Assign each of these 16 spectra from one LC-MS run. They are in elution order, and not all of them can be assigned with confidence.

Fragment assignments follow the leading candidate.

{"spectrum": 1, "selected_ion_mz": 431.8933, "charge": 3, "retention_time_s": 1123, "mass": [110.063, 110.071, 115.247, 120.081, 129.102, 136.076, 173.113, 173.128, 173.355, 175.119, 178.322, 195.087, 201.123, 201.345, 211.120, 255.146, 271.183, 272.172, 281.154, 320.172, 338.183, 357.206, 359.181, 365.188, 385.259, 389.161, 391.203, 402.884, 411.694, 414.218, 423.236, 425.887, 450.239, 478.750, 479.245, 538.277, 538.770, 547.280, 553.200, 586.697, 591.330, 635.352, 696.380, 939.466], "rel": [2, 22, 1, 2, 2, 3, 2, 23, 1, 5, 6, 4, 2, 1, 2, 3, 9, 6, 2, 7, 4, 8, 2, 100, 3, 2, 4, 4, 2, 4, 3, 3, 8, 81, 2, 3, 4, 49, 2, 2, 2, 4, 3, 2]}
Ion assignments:
175.119: y1
272.172: y2
385.259: y3
271.183: y4^2
357.206: y6^2
450.239: y8^2
478.750: y9^2
547.280: y10^2
365.188: y10^3
402.884: y11^3
201.123: b2
338.183: b3
255.146: y2-17
696.380: y6-17
939.466: y9-17
538.277: y10-18^2
538.770: y10-17^2
320.172: b3-18
173.128: a2
425.887: parent-18^3
195.087: HG internal
110.071: imm. H
Top candidate: SLHGGEGDRLPR, probability 99%
Matched intensity: 87%
Backbone bonds with an ion: 9 of 11
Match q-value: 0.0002
Order not shown by the fragments: G5-E6, G7-D8

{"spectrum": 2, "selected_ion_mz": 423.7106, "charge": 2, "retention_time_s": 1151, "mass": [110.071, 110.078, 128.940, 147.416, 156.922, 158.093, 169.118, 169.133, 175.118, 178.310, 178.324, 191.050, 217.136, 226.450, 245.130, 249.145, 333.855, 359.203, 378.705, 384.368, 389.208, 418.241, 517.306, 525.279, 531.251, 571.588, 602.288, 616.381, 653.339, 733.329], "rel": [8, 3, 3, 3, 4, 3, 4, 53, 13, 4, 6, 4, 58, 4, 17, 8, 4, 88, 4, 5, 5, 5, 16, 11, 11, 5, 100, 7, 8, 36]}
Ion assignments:
175.118: y1
359.203: y3
531.251: y5
602.288: y6
733.329: y7
245.130: b2
158.093: y1-17
217.136: a2
Top candidate: IMAGDPSR, probability 99%
Matched intensity: 65%
Backbone bonds with an ion: 5 of 7
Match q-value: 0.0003
Order not shown by the fragments: G4-D5, P6-S7

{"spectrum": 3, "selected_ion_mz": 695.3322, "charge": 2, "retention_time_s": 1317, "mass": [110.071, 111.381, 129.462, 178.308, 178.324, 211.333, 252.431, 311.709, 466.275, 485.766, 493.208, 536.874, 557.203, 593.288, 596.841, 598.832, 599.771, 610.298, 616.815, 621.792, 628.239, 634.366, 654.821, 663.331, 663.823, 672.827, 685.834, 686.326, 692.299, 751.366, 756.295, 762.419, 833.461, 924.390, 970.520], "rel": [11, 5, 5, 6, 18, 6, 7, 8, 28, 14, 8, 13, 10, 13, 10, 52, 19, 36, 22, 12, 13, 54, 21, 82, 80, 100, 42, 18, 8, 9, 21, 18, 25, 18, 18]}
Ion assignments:
466.275: y4
634.366: y6
762.419: y7
833.461: y8
970.520: y9
485.766: y9^2
557.203: b4
628.239: b5
756.295: b6
924.390: b8
692.299: b6-64
599.771: b11-17^2
663.331: parent-64^2
686.326: parent-18^2
110.071: imm. H
Top candidate: [Acetyl]-M[Oxidation]ETHAQPAPPPR, probability 90%
Matched intensity: 43%
Backbone bonds with an ion: 5 of 11
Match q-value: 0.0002
Order not shown by the fragments: M1-T3, P7-A8, P9-R12

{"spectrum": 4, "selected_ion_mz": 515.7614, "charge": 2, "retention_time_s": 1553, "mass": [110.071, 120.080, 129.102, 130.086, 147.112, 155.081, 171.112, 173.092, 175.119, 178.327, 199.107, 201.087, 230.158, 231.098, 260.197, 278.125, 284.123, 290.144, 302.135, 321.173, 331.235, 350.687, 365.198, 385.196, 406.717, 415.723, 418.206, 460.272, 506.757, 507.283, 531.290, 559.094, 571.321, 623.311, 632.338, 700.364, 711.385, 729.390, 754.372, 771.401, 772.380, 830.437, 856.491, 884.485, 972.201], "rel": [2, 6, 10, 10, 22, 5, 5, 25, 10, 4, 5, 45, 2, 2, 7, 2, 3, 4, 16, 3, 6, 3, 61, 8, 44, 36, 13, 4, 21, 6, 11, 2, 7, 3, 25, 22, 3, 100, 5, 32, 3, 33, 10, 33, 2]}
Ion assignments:
175.119: y1
290.144: y2
418.206: y3
531.290: y4
632.338: y5
729.390: y6
365.198: y6^2
830.437: y7
415.723: y7^2
201.087: b2
302.135: b3
711.385: y6-18
406.717: y7-18^2
284.123: b3-18
173.092: a2
506.757: parent-18^2
171.112: TP-28 internal
199.107: TP internal
231.098: ET internal
Top candidate: AETPTLQDR, probability 99%
Matched intensity: 68%
Backbone bonds with an ion: 7 of 8
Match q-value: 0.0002
Order not shown by the fragments: A1-E2
Likely also present: RITAEEALK [z=2] - y1 147.112, y2 260.197, y3 331.235, b5 571.321, b6 700.364, b7 771.401, b8 884.485

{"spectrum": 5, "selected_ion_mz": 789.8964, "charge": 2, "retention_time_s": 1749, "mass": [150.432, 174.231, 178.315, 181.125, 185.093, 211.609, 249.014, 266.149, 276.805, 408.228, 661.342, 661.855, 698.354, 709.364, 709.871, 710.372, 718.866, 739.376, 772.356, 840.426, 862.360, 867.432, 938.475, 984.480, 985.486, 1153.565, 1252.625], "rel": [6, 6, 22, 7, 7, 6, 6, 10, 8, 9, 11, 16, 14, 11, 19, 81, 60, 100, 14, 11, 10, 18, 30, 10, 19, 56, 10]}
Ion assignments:
739.376: y7
867.432: y8
938.475: y9
1153.565: y11
1252.625: y12
718.866: y14^2
840.426: b9
408.228: b5-18
185.093: PS internal
Top candidate: AAPSVSQAQPGPPSER, probability 90%
Matched intensity: 52%
Backbone bonds with an ion: 6 of 15
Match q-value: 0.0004
Order not shown by the fragments: P3-S4, S6-Q7, P10-R16

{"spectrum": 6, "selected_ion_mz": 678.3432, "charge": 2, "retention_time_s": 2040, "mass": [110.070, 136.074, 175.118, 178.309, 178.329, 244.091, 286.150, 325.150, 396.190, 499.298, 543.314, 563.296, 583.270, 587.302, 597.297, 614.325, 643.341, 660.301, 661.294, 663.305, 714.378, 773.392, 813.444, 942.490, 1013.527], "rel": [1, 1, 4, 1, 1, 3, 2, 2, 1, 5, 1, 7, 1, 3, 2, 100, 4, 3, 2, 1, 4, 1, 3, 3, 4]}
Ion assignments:
643.341: y6
714.378: y7
813.444: y8
942.490: y9
1013.527: y10
244.091: b2
325.150: b3-18
396.190: b4-18
Top candidate: ENVAEVAPVQGDK, probability 90%
Matched intensity: 14%
Backbone bonds with an ion: 6 of 12
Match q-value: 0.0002
Order not shown by the fragments: E1-N2, P8-K13

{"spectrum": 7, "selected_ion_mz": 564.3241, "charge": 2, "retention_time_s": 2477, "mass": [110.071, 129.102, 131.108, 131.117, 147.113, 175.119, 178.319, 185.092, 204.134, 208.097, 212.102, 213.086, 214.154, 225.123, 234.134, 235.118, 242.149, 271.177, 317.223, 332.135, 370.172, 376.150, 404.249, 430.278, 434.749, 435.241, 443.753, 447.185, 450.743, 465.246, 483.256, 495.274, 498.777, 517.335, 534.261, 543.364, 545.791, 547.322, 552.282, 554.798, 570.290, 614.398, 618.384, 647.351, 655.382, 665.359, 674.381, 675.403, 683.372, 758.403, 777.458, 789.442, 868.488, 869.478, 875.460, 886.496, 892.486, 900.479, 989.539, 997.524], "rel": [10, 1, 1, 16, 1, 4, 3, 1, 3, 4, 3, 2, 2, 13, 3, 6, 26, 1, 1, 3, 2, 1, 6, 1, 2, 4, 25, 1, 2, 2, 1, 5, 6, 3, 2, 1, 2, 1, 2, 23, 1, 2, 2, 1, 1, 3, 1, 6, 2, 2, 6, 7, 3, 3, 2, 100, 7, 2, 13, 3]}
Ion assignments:
147.113: y1
204.134: y2
317.223: y3
404.249: y4
517.335: y5
618.384: y6
675.403: y7
789.442: y8
886.496: y9
443.753: y9^2
242.149: b2
129.102: y1-18
868.488: y9-18
869.478: y9-17
434.749: y9-18^2
997.524: y10-17
498.777: y10-18^2
225.123: b2-17
214.154: a2
212.102: PN internal
370.172: PNGT internal
483.256: PNGTI internal
570.290: PNGTIS internal
Top candidate: IQPNGTISLGK, probability 99%
Matched intensity: 60%
Backbone bonds with an ion: 9 of 10
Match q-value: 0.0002
Order not shown by the fragments: I1-Q2

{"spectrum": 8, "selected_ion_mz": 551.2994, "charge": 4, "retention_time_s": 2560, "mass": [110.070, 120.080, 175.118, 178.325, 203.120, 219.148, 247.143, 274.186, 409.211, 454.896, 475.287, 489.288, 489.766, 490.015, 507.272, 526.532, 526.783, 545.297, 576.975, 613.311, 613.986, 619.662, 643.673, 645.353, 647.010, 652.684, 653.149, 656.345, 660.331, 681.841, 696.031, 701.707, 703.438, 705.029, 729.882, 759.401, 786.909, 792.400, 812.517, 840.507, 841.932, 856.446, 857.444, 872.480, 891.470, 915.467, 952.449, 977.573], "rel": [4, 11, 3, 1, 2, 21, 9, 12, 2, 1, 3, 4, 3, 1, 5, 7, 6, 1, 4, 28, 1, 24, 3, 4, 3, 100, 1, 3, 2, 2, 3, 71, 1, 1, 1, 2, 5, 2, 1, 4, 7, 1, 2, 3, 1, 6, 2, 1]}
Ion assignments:
175.118: y1
274.186: y2
645.353: y5
857.444: y7
507.272: y8^2
613.311: y10^2
409.211: y10^3
681.841: y11^2
454.896: y11^3
786.909: y13^2
576.975: y14^3
619.662: y15^3
652.684: y16^3
489.766: y16^4
701.707: y17^3
526.532: y17^4
247.143: b2
840.507: b7
977.573: b8
489.288: b8^2
643.673: b16^3
856.446: y14-17^2
891.470: b15-18^2
219.148: a2
812.517: a7
110.070: imm. H
120.080: imm. F
490.015: y16^4 isotope
526.783: y17^4 isotope
Top candidate: VFVQRPIHPDRPDELEVR, probability 99%
Matched intensity: 88%
Backbone bonds with an ion: 12 of 17
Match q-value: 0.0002
Order not shown by the fragments: P6-I7, P9-D10, P12-D13, E14-E16

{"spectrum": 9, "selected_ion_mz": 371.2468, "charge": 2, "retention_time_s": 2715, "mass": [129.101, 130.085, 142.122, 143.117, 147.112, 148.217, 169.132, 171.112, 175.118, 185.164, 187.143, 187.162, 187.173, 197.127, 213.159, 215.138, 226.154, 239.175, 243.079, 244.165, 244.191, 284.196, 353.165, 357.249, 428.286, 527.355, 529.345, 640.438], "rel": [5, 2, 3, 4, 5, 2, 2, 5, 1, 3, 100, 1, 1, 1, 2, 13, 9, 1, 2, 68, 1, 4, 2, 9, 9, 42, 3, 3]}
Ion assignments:
147.112: y1
244.165: y2
357.249: y3
428.286: y4
527.355: y5
640.438: y6
215.138: b2
129.101: y1-18
130.085: y1-17
226.154: y2-18
197.127: b2-18
187.143: a2
143.117: VA-28 internal
171.112: VA internal
185.164: IV-28 internal
213.159: IV internal
284.196: IVA internal
Top candidate: TIVALPK, probability 50%; else TLVALPK, probability 50%
Leucine and isoleucine cannot be told apart here.

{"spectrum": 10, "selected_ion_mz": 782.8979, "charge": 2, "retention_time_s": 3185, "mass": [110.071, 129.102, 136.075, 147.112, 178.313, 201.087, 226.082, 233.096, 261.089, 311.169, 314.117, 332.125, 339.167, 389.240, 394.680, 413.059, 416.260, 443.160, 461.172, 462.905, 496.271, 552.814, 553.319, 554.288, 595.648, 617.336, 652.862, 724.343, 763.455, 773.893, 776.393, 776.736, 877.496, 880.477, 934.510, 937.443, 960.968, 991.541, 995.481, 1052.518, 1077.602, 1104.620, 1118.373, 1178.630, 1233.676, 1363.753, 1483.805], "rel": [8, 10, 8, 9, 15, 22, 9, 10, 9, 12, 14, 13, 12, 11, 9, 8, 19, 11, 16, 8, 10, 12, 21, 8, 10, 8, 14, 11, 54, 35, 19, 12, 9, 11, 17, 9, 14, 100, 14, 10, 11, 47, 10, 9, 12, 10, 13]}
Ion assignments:
416.260: y4
553.319: y5
763.455: y7
877.496: y8
934.510: y9
991.541: y10
496.271: y10^2
1104.620: y11
552.814: y11^2
1233.676: y12
617.336: y12^2
652.862: y13^2
261.089: b2
332.125: b3
461.172: b4
314.117: b3-18
443.160: b4-18
233.096: a2
773.893: parent-18^2
201.087: AE internal
110.071: imm. H
Top candidate: EMAELGGNPLHAGLR, probability 99%
Matched intensity: 62%
Backbone bonds with an ion: 9 of 14
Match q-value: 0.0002
Order not shown by the fragments: E1-M2, P9-L10, A12-R15

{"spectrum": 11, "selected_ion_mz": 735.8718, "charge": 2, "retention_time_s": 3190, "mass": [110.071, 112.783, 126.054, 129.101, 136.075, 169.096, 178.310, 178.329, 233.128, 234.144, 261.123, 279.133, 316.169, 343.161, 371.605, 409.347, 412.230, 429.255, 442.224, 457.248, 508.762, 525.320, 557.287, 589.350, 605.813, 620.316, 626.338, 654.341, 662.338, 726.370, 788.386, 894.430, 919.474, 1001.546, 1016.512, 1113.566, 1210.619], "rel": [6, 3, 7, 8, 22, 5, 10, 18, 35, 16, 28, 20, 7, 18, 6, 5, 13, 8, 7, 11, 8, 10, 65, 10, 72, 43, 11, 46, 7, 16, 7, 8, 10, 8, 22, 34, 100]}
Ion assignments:
620.316: y6
1016.512: y10
508.762: y10^2
1113.566: y11
557.287: y11^2
1210.619: y12
605.813: y12^2
654.341: y13^2
261.123: b2
233.128: a2
169.096: PA internal
136.075: imm. Y
Top candidate: YPPPPALDPYGGAR, probability 90%
Matched intensity: 66%
Backbone bonds with an ion: 5 of 13
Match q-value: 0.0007
Order not shown by the fragments: P5-D8, P9-R14

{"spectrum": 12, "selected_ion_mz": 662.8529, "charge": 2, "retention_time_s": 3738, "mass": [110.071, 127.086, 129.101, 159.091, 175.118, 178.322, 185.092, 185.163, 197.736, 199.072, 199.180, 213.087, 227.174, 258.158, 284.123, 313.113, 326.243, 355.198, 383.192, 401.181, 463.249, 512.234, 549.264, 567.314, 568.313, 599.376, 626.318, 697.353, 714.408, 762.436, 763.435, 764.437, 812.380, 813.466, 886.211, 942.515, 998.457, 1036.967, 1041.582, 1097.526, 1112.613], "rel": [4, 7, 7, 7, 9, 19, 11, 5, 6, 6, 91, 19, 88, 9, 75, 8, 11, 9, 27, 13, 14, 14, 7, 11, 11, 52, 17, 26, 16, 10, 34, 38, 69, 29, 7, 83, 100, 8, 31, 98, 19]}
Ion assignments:
599.376: y5
714.408: y6
813.466: y7
942.515: y8
1041.582: y9
1112.613: y10
213.087: b2
284.123: b3
383.192: b4
512.234: b5
129.101: y1-18
463.249: y8-17^2
185.092: a2
355.198: a4
Top candidate: DPAVEVDPELIK, probability 99%
Matched intensity: 36%
Backbone bonds with an ion: 6 of 11
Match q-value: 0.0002
Order not shown by the fragments: D1-P2, P8-K12
Likely also present: LIVWDAYTTNK [z=2] - b2 227.174, b3 326.243, y5 626.318, y6 697.353, y7 812.380, y8 998.457, y9 1097.526

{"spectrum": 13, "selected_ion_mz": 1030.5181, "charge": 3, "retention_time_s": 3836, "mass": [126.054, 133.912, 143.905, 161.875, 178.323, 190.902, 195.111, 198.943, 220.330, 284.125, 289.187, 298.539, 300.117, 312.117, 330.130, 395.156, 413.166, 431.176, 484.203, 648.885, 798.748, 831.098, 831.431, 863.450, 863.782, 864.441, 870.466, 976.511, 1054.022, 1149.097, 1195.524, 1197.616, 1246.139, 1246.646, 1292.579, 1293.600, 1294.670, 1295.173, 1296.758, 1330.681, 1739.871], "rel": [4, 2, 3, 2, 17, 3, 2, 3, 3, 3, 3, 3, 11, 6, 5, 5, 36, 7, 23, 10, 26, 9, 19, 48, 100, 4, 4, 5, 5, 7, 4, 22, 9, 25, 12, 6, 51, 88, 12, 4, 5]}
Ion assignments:
289.187: y3
1296.758: y12
648.885: y12^2
870.466: y17^2
976.511: y19^2
1149.097: y22^2
1197.616: y23^2
1246.139: y24^2
1294.670: y25^2
330.130: b3
431.176: b4
312.117: b3-18
413.166: b4-18
484.203: b5-18
300.117: PDS internal
1246.646: y24^2 isotope
1295.173: y25^2 isotope
Top candidate: [Acetyl]-ASETAPPPPFTPDSPSGDPSRKPTLLDAAK, probability 90%
Matched intensity: 53%
Backbone bonds with an ion: 10 of 29
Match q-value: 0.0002
Order not shown by the fragments: A1-E3, P9-T11, P12-D13, S14-D18, P19-D27, A28-K30

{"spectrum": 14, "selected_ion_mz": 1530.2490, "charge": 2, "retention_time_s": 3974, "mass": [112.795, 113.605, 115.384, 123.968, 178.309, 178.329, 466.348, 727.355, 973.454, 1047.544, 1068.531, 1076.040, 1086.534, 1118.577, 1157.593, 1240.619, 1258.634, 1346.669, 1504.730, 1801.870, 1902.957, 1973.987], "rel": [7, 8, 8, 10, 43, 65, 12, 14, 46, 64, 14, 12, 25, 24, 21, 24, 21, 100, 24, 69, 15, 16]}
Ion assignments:
1047.544: y11
1118.577: y12
1346.669: y14
1504.730: y16
1801.870: y19
1902.957: y20
1973.987: y21
973.454: b10
1086.534: b11
1157.593: b12
1258.634: b13
1068.531: b11-18
1240.619: b13-18
Top candidate: AANASQTTLDIATPAESAPMAPSASATSAISR, probability 90%
Matched intensity: 72%
Backbone bonds with an ion: 8 of 31
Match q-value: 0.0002
Order not shown by the fragments: A1-D10, P14-E16, S17-A18, P19-M20, P22-R32

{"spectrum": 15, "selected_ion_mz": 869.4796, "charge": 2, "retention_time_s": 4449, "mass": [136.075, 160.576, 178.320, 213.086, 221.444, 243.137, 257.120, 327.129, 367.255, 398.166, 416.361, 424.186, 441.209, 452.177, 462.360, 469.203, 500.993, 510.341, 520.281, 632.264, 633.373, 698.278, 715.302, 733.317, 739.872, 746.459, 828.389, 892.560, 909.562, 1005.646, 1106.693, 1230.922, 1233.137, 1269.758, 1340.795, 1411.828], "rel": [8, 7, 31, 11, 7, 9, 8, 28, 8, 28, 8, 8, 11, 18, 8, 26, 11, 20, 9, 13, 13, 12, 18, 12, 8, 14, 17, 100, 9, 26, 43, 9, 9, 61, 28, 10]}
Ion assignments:
1269.758: y11
1340.795: y12
398.166: b3
469.203: b4
136.075: imm. Y
Top candidate: AYYANITAQLLDILR, probability 60%

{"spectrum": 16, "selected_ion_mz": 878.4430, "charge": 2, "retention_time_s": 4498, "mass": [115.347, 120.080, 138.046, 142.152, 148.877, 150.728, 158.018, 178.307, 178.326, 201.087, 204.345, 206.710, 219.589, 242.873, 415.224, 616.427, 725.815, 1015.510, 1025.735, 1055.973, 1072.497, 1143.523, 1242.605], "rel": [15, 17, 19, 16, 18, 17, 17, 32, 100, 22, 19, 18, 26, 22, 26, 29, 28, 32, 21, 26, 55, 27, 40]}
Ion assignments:
1072.497: y9
1143.523: y10
1242.605: y11
201.087: b2
415.224: b4
120.080: imm. F
Top candidate: AETLVVAGEFDYLSNK, probability 90%
Matched intensity: 29%
Backbone bonds with an ion: 5 of 15
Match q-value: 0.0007
Order not shown by the fragments: A1-E2, T3-L4, G8-K16

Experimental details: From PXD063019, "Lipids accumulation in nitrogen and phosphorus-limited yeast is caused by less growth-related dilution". Organisms in this study: Yarrowia lipolytica and Rhodotorula toruloides. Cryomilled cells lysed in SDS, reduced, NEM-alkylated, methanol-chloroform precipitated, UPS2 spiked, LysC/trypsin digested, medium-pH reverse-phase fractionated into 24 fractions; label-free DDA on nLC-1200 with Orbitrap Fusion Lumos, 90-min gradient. Digestion was done with trypsin. Fragmentation by HCD.